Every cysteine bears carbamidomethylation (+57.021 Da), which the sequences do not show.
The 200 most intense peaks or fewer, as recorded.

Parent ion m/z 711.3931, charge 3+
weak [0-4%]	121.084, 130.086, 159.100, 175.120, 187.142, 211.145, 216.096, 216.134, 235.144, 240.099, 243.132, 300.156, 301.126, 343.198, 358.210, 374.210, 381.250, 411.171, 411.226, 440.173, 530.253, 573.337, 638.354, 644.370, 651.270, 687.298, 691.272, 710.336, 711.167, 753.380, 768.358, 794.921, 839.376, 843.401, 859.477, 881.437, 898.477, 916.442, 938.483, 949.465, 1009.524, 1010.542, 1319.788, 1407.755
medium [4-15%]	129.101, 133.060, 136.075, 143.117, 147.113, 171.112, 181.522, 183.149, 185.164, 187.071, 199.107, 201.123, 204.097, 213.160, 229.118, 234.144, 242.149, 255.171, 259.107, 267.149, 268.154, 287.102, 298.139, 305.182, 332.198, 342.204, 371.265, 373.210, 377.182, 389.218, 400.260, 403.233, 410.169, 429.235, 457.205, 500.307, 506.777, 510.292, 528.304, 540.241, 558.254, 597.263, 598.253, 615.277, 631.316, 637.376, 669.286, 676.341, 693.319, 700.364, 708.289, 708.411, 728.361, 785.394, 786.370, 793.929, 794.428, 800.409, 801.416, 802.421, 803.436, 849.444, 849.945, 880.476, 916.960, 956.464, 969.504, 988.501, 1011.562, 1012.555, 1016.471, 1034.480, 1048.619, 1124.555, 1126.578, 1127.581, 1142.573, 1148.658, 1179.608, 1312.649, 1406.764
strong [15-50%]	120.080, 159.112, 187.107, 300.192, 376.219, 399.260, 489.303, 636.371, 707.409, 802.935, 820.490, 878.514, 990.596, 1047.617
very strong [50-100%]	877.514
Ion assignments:
120.080	F immonium
121.084	F immonium iso1
129.101	y_1-H2O
130.086	y_1-NH3
143.117	int. GI-CO
147.113	y_1
159.112	a_2
171.112	int. GI
185.164	int. VL-CO
187.107	b_2
199.107	int. PT
201.123	int. VE-CO
213.160	int. VL
216.096	int. NT
216.134	y_2-H2O
229.118	int. VE
234.144	y_2
242.149	int. GLA
300.192	b_3
305.182	y_3
332.198	int. LAF
342.204	int. LVE
343.198	int. IAAS
358.210	y_4-H2O
371.265	a_4
376.219	y_4
381.250	b_4-H2O
389.218	int. GLAF
399.260	b_4
400.260	b_4 iso1
403.233	int. AFIA
457.205	int. PTSGN
489.303	y_5
500.307	a_5
510.292	b_5-H2O
528.304	b_5
558.254	int. PTSGNT
636.371	y_6
637.376	y_6 iso1
707.409	y_7
708.411	y_7 iso1
793.929	y_17-H2O 2+
794.428	y_17-H2O 2+ iso1
802.935	y_17 2+
803.436	y_17 2+ iso1
820.490	y_8
877.514	y_9
878.514	y_9 iso1
990.596	y_10
1047.617	y_11
1048.619	y_11 iso1
1124.555	b_12-H2O
1142.573	b_12
1148.658	y_12
1406.764	y_15
1407.755	y_15 iso1
Assignment: SVLVEPTSGNTGIGLAFIAASK 99%
Formula: C95H158N24O31; Theoretical neutral mass: 2131.1525 Da; Error: +2.3 ppm; Matched intensity: 65%; Cleavages seen: 17 of 21; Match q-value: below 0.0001; Protein's organism: Pisum sativum; Measured neutral mass: 2131.157 Da; Residues whose order the peaks leave open: S1-V2, P6-T7, S8-N10

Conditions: The material is from Lathyrus oleraceus. Sample details: material: chloroplast membrane fraction; extract: sucrose gradient membrane fraction, in-gel tryptic digest. Protease: trypsin. The mass spectrometer used for acquisition was Orbitrap Eclipse.